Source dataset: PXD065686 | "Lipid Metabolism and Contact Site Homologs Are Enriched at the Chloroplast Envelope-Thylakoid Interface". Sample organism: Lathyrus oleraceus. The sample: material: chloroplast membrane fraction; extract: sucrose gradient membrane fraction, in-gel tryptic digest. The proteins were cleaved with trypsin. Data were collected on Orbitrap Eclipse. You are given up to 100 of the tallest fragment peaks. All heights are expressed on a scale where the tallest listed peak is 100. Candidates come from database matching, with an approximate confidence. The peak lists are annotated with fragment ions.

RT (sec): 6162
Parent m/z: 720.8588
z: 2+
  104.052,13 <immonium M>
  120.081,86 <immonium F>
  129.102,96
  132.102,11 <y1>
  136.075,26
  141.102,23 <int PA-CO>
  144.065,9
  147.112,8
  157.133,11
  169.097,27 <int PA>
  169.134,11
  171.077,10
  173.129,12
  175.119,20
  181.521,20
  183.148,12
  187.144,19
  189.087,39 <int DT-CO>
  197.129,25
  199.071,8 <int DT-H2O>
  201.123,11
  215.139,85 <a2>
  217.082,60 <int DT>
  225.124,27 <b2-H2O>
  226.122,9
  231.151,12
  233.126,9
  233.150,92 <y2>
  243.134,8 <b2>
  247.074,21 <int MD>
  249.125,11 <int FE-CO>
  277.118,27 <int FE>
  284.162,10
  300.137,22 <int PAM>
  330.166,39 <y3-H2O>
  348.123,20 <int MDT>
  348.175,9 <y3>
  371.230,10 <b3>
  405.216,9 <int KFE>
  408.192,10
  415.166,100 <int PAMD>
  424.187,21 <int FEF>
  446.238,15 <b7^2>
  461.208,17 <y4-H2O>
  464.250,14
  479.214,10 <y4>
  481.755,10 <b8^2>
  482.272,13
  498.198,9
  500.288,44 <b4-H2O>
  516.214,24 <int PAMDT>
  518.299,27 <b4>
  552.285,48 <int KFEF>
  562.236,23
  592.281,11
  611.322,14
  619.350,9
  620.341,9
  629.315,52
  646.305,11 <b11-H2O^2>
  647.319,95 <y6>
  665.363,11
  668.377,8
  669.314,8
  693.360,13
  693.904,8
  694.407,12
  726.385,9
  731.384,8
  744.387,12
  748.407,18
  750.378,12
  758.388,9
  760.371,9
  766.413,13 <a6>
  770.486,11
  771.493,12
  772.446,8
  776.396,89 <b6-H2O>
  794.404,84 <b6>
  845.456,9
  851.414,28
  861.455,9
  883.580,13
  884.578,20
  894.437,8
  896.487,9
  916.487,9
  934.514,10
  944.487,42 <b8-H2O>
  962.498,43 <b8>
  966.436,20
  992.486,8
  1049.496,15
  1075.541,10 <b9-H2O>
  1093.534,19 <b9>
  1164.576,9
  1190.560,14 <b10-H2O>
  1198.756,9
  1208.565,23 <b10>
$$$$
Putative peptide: EIKFEFPAMDTL
Certainty: 99%
Calculated mass: 1439.7007 Da; Mass error: +1.7 ppm; Intensity explained: 63%; Bonds covered: 9 of 11; Neutral mass: 1439.703 Da; Order not shown by the fragments: E1-I2, E5-F6